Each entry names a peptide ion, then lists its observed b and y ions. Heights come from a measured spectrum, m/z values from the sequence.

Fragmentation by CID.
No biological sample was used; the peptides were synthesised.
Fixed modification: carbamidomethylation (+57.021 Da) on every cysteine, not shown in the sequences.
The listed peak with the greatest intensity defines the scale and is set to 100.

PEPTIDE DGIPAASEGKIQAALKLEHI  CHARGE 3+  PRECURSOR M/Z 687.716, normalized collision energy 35
199.605 1 y3++
256.147 1 y4++
269.161 1 y2+
286.140 5 b3+
320.195 1 y5++
376.737 1 y6++
383.193 1 b4+
398.203 1 y3+
412.255 1 y7++
447.774 1 y8++
454.230 1 b5+
463.733 1 b10++
511.287 3 y4+
511.803 3 y9++
520.275 1 b11++
525.267 1 b6+
568.345 1 y10++
584.304 1 b12++
612.299 2 b7+
619.822 1 b13++
632.393 1 y11++
639.382 3 y5+
660.904 3 y12++
711.883 1 b15++
725.425 3 y13++
741.341 1 b8+
752.466 3 y6+
768.941 12 y14++
775.930 1 b16++
798.363 1 b9+
804.459 15 y15++
823.504 8 y7+
832.473 3 b17++
839.978 5 y16++
888.504 100 y17++
894.541 2 y8+
896.994 3 b18++
926.458 1 b10+
945.046 1 y18++
965.523 2 b19++
973.557 1 y19++
1022.599 1 y9+
1039.542 1 b11+
1135.683 1 y10+
1167.600 1 b12+
1238.638 1 b13+
1263.778 1 y11+
1309.675 1 b14+
1320.800 1 y12+
1422.759 1 b15+
1449.842 1 y13+
1536.874 1 y14+
1663.938 1 b17+

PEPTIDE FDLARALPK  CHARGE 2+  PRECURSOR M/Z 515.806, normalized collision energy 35
147.113 1 y1+
244.166 33 y2+
263.103 4 b2+
292.698 1 y5++
302.166 1 b5++
328.216 1 y6++
337.685 1 b6++
357.250 1 y3+
376.187 3 b3+
384.758 86 y7++
394.227 3 b7++
442.753 11 b8++
447.224 1 b4+
584.388 3 y5+
603.325 3 b5+
655.425 9 y6+
674.362 4 b6+
768.509 9 y7+
787.446 100 b7+
883.536 3 y8+
884.499 2 b8+

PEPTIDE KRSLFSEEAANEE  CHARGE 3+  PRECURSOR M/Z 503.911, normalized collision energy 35
148.060 5 y1+
243.163 1 b4++
277.103 4 y2+
285.203 1 b2+
316.698 1 b5++
360.214 1 b6++
372.235 1 b3+
391.146 2 y3+
424.735 2 b7++
462.183 1 y4+
485.319 1 b4+
489.256 4 b8++
524.775 17 b9++
533.220 1 y5+
560.293 22 b10++
617.315 28 b11++
632.388 1 b5+
662.263 1 y6+
681.836 100 b12++
691.315 1 y12++
719.420 1 b6+
791.305 1 y7+
848.462 1 b7+
878.337 1 y8+
977.505 1 b8+
1048.542 1 b9+
1119.579 1 b10+
1225.522 1 y11+
1233.622 1 b11+

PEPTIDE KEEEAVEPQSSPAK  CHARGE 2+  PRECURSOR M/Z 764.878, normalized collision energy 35
218.150 1 y2+
258.145 4 b2+
315.203 13 y3+
357.693 1 y7++
387.187 4 b3+
402.235 6 y4+
408.193 1 b7++
422.214 1 y8++
456.719 1 b8++
471.748 1 y9++
489.267 6 y5+
507.267 1 y10++
516.230 5 b4+
564.264 1 b10++
587.267 9 b5+
617.325 2 y6+
636.309 1 y12++
656.307 1 b12++
686.336 26 b6+
691.825 1 b13++
700.831 2 y13++
714.378 100 y7+
815.378 36 b7+
843.421 57 y8+
912.431 1 b8+
942.489 38 y9+
1013.526 33 y10+
1040.490 5 b9+
1127.521 4 b10+
1142.569 17 y11+
1214.554 13 b11+
1271.611 23 y12+
1382.643 7 b13+
1400.654 21 y13+

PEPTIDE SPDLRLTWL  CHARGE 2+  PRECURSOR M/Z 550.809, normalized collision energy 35
185.092 5 b2+
285.156 1 b5++
300.119 9 b3+
318.181 45 y2+
392.222 4 b7++
401.253 5 y6++
413.203 5 b4+
419.229 13 y3+
458.766 4 y7++
485.261 100 b8++
507.293 36 y8++
532.313 26 y4+
569.304 18 b5+
682.388 21 b6+
688.414 15 y5+
783.436 89 b7+
801.498 9 y6+
916.525 17 y7+
969.515 23 b8+
1013.578 1 y8+

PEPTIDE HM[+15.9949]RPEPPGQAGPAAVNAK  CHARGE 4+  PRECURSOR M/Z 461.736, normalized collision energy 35
143.054 1 b2++
147.113 1 y1+
216.134 1 y4++
218.150 1 y2+
221.105 1 b3++
223.104 1 b5+++
251.653 1 y5++
269.631 1 b4++
285.102 1 b2+
287.171 1 y6++
287.806 1 b7+++
306.813 1 b8+++
332.193 2 y3+
334.153 1 b5++
335.698 84 y7++
349.499 12 b9+++
364.208 18 y8++
373.178 52 b10+++
392.186 73 b11+++
399.727 6 y9++
424.536 13 b12+++
431.205 9 b7++
431.261 9 y4+
441.203 2 b3+
448.216 15 b13+++
471.895 5 b14+++
492.267 1 y11++
502.298 13 y5+
504.917 2 b15+++
520.615 1 y16+++
523.745 42 b9++
538.255 1 b4+
540.793 1 y12++
559.264 23 b10++
566.611 1 b17+++
569.626 1 y17+++
573.336 6 y6+
587.775 100 b11++
589.320 23 y13++
636.301 1 b12++
653.841 1 y14++
667.298 1 b5+
670.388 40 y7+
671.820 17 b13++
702.367 3 y15++
727.410 7 y8+
756.872 1 b15++
764.351 1 b6+
798.447 2 y9+
813.894 1 b16++
918.425 1 b8+

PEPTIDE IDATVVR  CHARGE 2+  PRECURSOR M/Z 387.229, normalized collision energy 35
175.119 13 y1+
229.118 62 b2+
273.174 2 y5++
274.187 11 y2+
300.155 12 b3+
373.256 28 y3+
401.203 5 b4+
474.303 23 y4+
500.271 4 b5+
545.341 100 y5+
599.340 2 b6+
660.367 49 y6+